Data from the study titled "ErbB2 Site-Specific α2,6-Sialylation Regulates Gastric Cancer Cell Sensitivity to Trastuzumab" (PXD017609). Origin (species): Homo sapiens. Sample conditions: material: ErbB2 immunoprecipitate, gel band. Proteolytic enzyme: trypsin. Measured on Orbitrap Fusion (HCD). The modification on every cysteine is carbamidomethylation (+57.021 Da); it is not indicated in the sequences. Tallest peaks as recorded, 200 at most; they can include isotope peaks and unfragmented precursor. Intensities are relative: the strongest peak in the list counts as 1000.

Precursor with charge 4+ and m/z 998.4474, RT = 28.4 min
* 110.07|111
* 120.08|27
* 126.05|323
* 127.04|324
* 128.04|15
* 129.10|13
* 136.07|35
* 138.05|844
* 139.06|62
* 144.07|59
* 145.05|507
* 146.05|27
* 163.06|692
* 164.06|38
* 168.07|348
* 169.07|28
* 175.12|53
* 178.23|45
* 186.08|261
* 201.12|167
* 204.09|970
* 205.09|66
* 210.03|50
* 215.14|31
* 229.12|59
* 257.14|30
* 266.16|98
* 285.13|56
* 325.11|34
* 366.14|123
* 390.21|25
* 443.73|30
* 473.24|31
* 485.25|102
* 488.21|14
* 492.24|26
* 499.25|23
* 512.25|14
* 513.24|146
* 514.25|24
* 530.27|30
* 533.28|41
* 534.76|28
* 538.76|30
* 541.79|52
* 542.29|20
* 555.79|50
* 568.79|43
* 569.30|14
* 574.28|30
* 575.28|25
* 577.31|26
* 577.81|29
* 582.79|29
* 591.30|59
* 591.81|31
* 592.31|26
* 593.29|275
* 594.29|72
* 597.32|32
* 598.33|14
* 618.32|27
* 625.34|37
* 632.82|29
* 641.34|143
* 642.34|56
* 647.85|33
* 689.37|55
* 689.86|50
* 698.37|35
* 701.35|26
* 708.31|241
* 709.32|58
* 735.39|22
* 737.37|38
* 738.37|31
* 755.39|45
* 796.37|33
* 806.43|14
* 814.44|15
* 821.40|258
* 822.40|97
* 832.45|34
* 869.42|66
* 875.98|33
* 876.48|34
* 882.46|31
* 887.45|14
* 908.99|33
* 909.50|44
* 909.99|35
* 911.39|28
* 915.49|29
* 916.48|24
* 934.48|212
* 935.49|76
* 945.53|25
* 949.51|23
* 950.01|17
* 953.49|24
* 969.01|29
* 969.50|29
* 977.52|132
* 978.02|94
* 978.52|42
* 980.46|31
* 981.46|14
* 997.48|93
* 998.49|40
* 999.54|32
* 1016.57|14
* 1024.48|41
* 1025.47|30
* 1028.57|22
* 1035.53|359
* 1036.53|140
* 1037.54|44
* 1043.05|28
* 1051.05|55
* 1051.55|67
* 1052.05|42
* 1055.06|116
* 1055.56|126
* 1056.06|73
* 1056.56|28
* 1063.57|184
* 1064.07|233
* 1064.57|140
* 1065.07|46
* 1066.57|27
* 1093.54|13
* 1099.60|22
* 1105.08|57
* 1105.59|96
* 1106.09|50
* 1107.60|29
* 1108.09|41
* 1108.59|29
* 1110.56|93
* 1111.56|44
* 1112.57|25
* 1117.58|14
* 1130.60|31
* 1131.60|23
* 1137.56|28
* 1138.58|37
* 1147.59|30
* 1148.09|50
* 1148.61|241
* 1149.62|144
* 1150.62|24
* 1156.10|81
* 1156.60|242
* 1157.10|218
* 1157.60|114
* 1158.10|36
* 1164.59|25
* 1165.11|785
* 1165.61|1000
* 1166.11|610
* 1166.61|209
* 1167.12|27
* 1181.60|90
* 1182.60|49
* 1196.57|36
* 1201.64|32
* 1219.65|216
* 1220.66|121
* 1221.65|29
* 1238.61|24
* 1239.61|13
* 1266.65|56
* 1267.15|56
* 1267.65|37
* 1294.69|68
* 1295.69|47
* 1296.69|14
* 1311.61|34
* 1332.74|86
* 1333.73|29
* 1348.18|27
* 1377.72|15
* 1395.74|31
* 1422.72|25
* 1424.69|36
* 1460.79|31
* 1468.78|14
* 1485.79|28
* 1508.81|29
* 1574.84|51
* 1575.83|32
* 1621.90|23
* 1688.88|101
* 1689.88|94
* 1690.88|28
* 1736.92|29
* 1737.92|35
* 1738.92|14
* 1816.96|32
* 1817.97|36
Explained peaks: 175.12 y(1) +R | 832.45 y(7) | 1485.79 y(13) | 875.98 y(15)++ +HK | 229.12 b(2) +DI | 513.24 b(4) +FH | 641.34 b(5) +K | 755.39 b(6) +N | 869.42 b(7) +N | 1110.56 b(9) +QL | 555.79 b(9)++ | 1181.60 b(10) +A | 591.30 b(10)++ | 1294.69 b(11) +L | 647.85 b(11)++ | 1395.74 b(12) +T | 698.37 b(12)++ | 1508.81 b(13) +L | 1736.92 b(15) +ID | 737.37 b(6)-H2O | 980.46 b(8)-NH3 | 582.79 b(10)-NH3++ | 689.37 b(12)-H2O++ | 201.12 a(2) | 485.25 a(4) | 138.05 HexNAc fragment oxonium | 144.07 HexNAc fragment oxonium | 168.07 HexNAc-2H2O oxonium | 186.08 HexNAc-H2O oxonium | 204.09 HexNAc oxonium | 366.14 HexHexNAc oxonium | 1063.57 Y0++ | 1165.11 Y1++ | 1266.65 Y2++ | 215.14 int(LT) | 257.14 int(FH-CO) | 266.16 int(HK) | 285.13 int(FH) | 110.07 imm. H | 139.06 HexNAc fragment oxonium 13C | 169.07 HexNAc-2H2O oxonium 13C | 205.09 HexNAc oxonium 13C | 514.25 b(4) 13C | 591.81 b(10)++ 13C | 592.31 b(10)++ 13C2 | 642.34 b(5) 13C | 689.86 b(12)-H2O++ 13C | 876.48 y(15)++ 13C | 981.46 b(8)-NH3 13C | 1064.07 Y0++ 13C | 1064.57 Y0++ 13C2 | 1065.07 Y0++ 13C3 | 1111.56 b(9) 13C | 1112.57 b(9) 13C2 | 1165.61 Y1++ 13C | 1166.11 Y1++ 13C2 | 1166.61 Y1++ 13C3 | 1182.60 b(10) 13C | 1267.15 Y2++ 13C | 1267.65 Y2++ 13C2 | 1295.69 b(11) 13C | 1296.69 b(11) 13C2 | 1737.92 b(15) 13C | 1738.92 b(15) 13C2
Candidate peptides:
- DIFHKNNQLALTLIDTN[Glycan:HexNAc2Hex9]R (0.90)
Chemical formula: C163H268N30O84 | Intensity explained: 48% | Protein match: Receptor tyrosine-protein kinase erbB-2 (ERBB2, P04626) | Location: 171-188